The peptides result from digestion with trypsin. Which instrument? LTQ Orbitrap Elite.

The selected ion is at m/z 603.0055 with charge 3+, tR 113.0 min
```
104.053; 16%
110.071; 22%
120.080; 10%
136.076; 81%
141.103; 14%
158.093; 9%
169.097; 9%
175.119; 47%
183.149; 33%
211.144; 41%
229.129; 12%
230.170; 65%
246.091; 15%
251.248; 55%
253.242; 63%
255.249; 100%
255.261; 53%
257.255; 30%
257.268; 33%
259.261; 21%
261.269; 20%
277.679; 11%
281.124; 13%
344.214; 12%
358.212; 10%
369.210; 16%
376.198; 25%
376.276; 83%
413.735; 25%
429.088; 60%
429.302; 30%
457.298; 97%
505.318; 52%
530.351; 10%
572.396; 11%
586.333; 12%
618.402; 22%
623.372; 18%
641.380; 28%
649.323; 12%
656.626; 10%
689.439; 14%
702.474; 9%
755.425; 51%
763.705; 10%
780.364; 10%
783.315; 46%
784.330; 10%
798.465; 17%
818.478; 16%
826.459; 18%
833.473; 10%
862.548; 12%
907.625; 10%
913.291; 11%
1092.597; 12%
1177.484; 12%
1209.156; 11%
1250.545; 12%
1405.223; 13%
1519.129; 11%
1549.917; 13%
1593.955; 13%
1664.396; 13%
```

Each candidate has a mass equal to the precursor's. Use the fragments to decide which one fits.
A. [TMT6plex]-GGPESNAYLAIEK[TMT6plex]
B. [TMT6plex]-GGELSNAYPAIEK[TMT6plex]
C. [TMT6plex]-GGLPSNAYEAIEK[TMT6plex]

Select C ([TMT6plex]-GGLPSNAYEAIEK[TMT6plex]).

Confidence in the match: very strong, 99%
Peak annotations: 376.276 y1+ | 505.318 y2+ | 618.402 y3+ | 689.439 y4+ | 818.478 y5+ | 344.214 b2+ | 457.298 b3+ | 641.380 b5+ | 755.425 b6+ | 826.459 b7+ | 623.372 b5-H2O+ | 429.302 a3+ | 798.465 a7+ | 136.076 Imm-Y | 230.170 whole tag